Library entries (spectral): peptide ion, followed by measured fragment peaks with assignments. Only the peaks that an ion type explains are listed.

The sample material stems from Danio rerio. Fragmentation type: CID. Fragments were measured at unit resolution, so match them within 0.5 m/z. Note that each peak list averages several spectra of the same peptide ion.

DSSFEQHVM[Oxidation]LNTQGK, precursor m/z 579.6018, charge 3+
807.4 = 15% y7
768.2 = 91% y13 2+
724.4 = 91% y12 2+
650.8 = 62% y11 2+
586.6 = 13% y10 2+
573.6 = 100% prec-H2O 3+
547.2 = 15% y5
539.2 = 9% b9 2+
529.2 = 7% y5-H2O
522.2 = 29% y9 2+
419.2 = 10% b4-H2O
Conf.: firm

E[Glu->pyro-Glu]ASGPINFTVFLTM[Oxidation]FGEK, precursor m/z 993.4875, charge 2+
1653.8 = 15% b15
1450.8 = 19% y12 iso1
1449.8 = 24% y12
1335.8 = 25% y11
1258.8 = 38% b12
1188.8 = 18% y10
1145.6 = 23% b11
988.6 = 90% y8
984.4 = 34% prec-H2O 2+
981.6 = 44% b10-H2O iso1
980.6 = 100% b10-H2O
899.4 = 28% b9
882.6 = 20% b9-NH3
859.0 = 21% y15 2+
842.6 = 17% y7 iso1
841.6 = 44% y7
799.4 = 31% b8 iso1
798.4 = 66% b8
729.4 = 23% y6 iso1
728.4 = 91% y6
634.4 = 21% b7-NH3
627.4 = 39% y5
Conf.: firm

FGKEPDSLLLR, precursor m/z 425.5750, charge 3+
856.4 = 4% b8-H2O
761.4 = 4% b7
674.2 = 7% b6
602.4 = 6% y5 iso1
601.4 = 12% y5
564.4 = 16% y10 2+
514.4 = 10% y4
462.2 = 8% b4
437.8 = 7% b8 2+
419.6 = 100% prec-H2O 3+
402.2 = 10% y3 iso1
401.2 = 43% y3
381.2 = 5% b7 2+
337.8 = 15% b6 2+
333.2 = 4% b3
301.2 = 3% y5 2+
288.2 = 19% y2
Conf.: firm

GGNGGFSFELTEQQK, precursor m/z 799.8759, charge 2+
1452.6 = 19% b14
1313.4 = 24% y11
1179.4 = 21% b12-NH3
1178.6 = 20% b12-H2O
1110.6 = 36% y9 iso1
1109.6 = 63% y9
1050.4 = 24% b11-NH3
1049.4 = 17% b11-H2O
1023.4 = 21% y8 iso1
1022.6 = 53% y8
948.4 = 23% b10-H2O
876.4 = 25% y7 iso1
875.4 = 41% y7
836.2 = 20% b9-NH3
791.2 = 100% prec-H2O 2+
746.4 = 40% y6
729.4 = 26% y6-NH3
706.2 = 18% b8-H2O
685.8 = 27% y12 2+
634.2 = 33% y5 iso1
633.2 = 71% y5
616.2 = 18% y5-NH3
532.2 = 40% y4
514.2 = 21% y4-H2O
473.2 = 19% b6-NH3
403.2 = 21% y3
Conf.: firm

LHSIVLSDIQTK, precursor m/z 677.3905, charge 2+
1103.8 = 34% y10
1016.6 = 20% y9
903.6 = 18% y8
865.4 = 8% b8
804.4 = 18% y7
691.4 = 15% y6
668.4 = 100% prec-H2O 2+
663.4 = 13% b6
645.6 = 11% b6-H2O
620.8 = 8% y11 2+
604.2 = 9% y5
550.4 = 14% b5
532.4 = 5% b5-H2O
433.2 = 5% b4-H2O
338.2 = 5% b3
320.2 = 13% b3-H2O
251.0 = 16% b2
Conf.: firm

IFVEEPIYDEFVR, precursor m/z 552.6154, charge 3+
991.6 = 9% b8
828.6 = 99% b7 or y6
741.8 = 19% b12 2+
716.4 = 10% b6 iso1
715.4 = 26% b6
698.8 = 8% y11 2+
691.8 = 12% b11 2+
666.4 = 17% y5 iso1
665.4 = 44% y5
618.4 = 53% b5 or b10 2+
600.4 = 7% b5-H2O
550.4 = 12% y4
547.0 = 11% prec-H2O 3+
519.8 = 31% y8 2+
496.2 = 26% b8 2+
490.4 = 7% b4 iso1
489.2 = 19% b4
422.2 = 7% y3 iso1
421.2 = 33% y3
414.8 = 100% y6 2+ or b7 2+
405.8 = 9% b7-H2O 2+ or y6-H2O 2+
333.2 = 12% y5 2+
274.2 = 13% y2
261.0 = 7% b2
175.0 = 8% y1
Conf.: firm